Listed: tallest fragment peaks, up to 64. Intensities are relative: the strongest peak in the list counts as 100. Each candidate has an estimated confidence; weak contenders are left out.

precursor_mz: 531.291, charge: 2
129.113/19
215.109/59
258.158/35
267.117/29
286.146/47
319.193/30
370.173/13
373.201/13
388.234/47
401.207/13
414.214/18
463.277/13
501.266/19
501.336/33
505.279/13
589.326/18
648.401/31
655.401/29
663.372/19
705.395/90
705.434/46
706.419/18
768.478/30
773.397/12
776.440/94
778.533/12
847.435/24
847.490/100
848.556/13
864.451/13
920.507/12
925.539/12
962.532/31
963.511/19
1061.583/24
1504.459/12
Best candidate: VDAAGFLAAAR, secure, 99%
Backbone bonds with an ion: 7 of 10
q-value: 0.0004
Observed mass: 1060.567 Da
Peak assignments:
129.113/19 = imm. R
215.109/59 = b2
258.158/35 = a3
267.117/29 = unassigned
286.146/47 = b3
319.193/30 = unassigned
370.173/13 = unassigned
373.201/13 = unassigned
388.234/47 = y4
401.207/13 = unassigned
414.214/18 = b5
463.277/13 = unassigned
501.266/19 = unassigned
501.336/33 = y5
505.279/13 = unassigned
589.326/18 = unassigned
648.401/31 = y6
655.401/29 = unassigned
663.372/19 = unassigned
705.395/90 = y7
705.434/46 = unassigned
706.419/18 = unassigned
768.478/30 = unassigned
773.397/12 = unassigned
776.440/94 = y8
778.533/12 = unassigned
847.435/24 = unassigned
847.490/100 = y9
848.556/13 = unassigned
864.451/13 = unassigned
920.507/12 = unassigned
925.539/12 = unassigned
962.532/31 = y10
963.511/19 = unassigned
1061.583/24 = unassigned
1504.459/12 = unassigned

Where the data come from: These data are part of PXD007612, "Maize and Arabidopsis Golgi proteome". Species in the dataset: Arabidopsis thaliana and Zea mays. Proteolytic enzyme: trypsin. The measurements were made on TripleTOF 5600.